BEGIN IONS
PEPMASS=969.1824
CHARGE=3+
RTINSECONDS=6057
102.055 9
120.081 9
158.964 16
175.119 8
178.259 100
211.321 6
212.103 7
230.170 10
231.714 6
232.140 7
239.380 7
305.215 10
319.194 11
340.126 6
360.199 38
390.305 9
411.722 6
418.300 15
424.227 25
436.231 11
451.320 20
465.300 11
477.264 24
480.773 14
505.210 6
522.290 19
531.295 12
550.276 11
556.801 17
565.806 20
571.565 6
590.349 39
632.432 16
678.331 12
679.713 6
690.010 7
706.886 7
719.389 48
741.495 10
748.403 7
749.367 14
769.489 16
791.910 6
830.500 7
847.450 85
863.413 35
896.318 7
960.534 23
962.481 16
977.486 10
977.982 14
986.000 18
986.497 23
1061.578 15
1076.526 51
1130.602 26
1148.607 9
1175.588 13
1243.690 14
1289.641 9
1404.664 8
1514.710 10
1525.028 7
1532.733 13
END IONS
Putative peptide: [TMTpro]-GDLEQLTSLLQNNVNVNAQNGFGR, fairly high, 90%
PTMs: a TMTpro tag on the N-terminus; Monoisotopic mass: 2904.5014 Da; Explained intensity: 47%; Cleavages seen: 18 of 23; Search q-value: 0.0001; From protein: Cyclin-dependent kinase 4 inhibitor C (Cdkn2c, Q60772); Residues: 16-39; Organism: Mus musculus; Precursor neutral mass: 2904.525 Da; Residues whose order the peaks leave open: G1-D2, L9-N12, G21-F22
Annotation:
847.450	b5
1076.526	y10
719.389	b4
590.349	b3
863.413	y8
1130.602	b8-H2O
477.264	b2
960.534	b6
962.481	y9
1061.578	b7
1243.690	b9-H2O
749.367	y7
1175.588	y11
678.331	y6
550.276	y5
436.231	y4
305.215	cleaved tag
1514.710	y14-NH3
1289.641	y12
102.055	immonium E
120.081	immonium F
1148.607	b8
175.119	y1
232.140	y2

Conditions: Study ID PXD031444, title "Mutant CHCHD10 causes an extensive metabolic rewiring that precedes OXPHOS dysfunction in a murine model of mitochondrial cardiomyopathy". The biological material was derived from Mus musculus. The sample: material: heart. Protein digestion was performed with trypsin. How were the spectra acquired? On Orbitrap Fusion Lumos, using HCD.